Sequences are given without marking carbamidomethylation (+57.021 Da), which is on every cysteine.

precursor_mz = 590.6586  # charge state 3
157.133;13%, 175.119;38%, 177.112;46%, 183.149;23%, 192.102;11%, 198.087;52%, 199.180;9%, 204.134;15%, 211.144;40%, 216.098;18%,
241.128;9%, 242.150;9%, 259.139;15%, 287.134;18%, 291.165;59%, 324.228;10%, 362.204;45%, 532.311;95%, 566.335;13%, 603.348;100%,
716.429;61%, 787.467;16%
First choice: GTGAPLIAGNMALAGLASGK
Confidence: 90%
Modified residues: none
Intensity explained: 81%
Backbone bonds with an ion: 9 of 19
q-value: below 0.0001
Neutral mass: 1768.954 Da
Order not fixed by the main ion series: G1-G3, P5-M11, G15-L16, G19-K20
Assignments: y2 = 204.134 | y3 = 291.165 | y4 = 362.204 | y6 = 532.311 | y7 = 603.348 | y8 = 716.429 | y9 = 787.467 | b3 = 216.098 | b4 = 287.134 | b3-H2O = 198.087 | a4 = 259.139 | internal PL-CO = 183.149 | internal PL = 211.144 | internal IAG = 242.150 | internal PLI = 324.228

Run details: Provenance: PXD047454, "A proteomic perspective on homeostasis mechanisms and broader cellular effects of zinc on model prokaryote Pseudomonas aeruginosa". The sample was taken from Pseudomonas aeruginosa PAO1. The sample: material: cells; medium: M9 minimal medium; time: 16 h (mid-log phase). Enzyme: trypsin. Instrument for these spectra: Q Exactive.